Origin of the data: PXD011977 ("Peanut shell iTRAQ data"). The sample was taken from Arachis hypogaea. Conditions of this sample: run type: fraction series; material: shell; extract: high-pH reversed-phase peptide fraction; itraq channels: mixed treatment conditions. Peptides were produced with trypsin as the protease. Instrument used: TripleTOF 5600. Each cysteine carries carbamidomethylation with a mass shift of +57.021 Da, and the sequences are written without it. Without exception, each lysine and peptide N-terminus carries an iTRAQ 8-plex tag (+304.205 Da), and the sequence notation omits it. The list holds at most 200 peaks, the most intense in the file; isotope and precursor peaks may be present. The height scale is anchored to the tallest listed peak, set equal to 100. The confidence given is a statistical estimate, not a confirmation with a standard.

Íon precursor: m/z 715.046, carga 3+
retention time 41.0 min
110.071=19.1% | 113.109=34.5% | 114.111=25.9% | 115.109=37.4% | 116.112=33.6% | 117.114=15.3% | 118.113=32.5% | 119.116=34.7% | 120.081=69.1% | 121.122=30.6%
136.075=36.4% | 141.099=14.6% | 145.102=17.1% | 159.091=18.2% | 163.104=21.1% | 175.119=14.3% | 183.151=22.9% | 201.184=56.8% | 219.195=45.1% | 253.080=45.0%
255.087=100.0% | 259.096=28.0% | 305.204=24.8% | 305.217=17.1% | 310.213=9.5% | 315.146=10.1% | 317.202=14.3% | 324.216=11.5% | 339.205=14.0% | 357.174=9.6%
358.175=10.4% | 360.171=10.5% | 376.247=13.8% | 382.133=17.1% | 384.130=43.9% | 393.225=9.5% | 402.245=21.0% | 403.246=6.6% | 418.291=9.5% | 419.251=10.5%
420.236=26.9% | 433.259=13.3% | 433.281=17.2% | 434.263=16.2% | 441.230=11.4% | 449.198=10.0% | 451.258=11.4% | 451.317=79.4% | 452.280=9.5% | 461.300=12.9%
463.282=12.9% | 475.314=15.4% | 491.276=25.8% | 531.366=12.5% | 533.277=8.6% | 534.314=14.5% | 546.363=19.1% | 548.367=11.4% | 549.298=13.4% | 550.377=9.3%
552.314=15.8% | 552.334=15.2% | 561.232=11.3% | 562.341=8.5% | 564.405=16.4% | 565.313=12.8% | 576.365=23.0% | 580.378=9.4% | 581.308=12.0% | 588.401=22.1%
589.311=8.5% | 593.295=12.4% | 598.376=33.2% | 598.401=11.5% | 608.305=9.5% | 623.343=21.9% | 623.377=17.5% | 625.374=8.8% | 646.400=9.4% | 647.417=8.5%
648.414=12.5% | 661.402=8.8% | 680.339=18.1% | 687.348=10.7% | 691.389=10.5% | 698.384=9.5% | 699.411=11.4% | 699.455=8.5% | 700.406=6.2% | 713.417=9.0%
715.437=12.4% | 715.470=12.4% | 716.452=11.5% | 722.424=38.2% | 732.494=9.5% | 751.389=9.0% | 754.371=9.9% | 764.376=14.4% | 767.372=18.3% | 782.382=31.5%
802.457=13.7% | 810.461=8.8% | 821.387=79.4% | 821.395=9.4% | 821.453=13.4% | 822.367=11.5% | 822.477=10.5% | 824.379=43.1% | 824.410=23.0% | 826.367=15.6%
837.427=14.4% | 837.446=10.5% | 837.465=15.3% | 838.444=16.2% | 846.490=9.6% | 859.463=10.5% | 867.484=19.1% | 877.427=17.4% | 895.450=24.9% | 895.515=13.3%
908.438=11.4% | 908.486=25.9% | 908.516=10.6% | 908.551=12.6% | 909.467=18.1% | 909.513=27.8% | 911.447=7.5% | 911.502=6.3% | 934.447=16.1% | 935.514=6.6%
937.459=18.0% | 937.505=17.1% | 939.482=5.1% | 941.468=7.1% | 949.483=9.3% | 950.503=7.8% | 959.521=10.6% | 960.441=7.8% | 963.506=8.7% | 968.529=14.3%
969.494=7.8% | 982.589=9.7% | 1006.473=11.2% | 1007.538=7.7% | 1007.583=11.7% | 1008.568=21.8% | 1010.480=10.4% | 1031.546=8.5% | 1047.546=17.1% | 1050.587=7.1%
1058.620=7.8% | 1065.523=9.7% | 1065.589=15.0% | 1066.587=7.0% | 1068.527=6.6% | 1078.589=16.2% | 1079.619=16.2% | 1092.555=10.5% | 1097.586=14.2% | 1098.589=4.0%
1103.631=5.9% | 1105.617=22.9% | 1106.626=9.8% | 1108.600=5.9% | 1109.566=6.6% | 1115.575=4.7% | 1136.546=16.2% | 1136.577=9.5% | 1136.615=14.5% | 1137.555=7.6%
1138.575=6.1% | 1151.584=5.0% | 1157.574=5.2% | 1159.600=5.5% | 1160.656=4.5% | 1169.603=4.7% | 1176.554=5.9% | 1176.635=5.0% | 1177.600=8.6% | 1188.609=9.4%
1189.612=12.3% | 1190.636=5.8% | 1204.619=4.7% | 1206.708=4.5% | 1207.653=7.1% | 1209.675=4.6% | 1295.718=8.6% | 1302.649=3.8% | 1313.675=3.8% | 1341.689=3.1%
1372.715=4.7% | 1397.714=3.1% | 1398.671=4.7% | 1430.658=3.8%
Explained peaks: y1 +R = 175.119 | y3 +YI = 451.258 | y4 +T = 552.314 | y5 +A = 623.343 | y6 +V = 722.424 | y7 +D = 837.446 | y8 +A = 908.486 | y9 +V = 1007.538 | y10 +A = 1078.589 | b2 +QC = 593.295 | b3 +S = 680.339 | b4 +S = 767.372 | b5 +G = 824.379 | b6 +L = 937.459 | b7 +Q = 1065.523 | b8 +A = 1136.546 | y11-NH3 = 1189.612 | a2 = 565.313 | immonium Y = 136.075 | tag reporter = 113.109 | tag reporter = 114.111 | tag reporter = 115.109 | tag reporter = 116.112 | tag reporter = 117.114 | tag reporter = 118.113 | tag reporter = 119.116 | tag reporter = 121.122 | b8 iso1 = 1137.555
Candidate sequences:
1) QCSSGLQAVADVATYIR (prob. 99%)
Monoisotopic mass: 2142.1046 Da
Explained intensity: 20%
Cleavages seen: 14 of 16
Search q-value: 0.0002
Measured neutral mass: 2142.116 Da
Order not fixed by the main ion series: Q1-C2, Y15-I16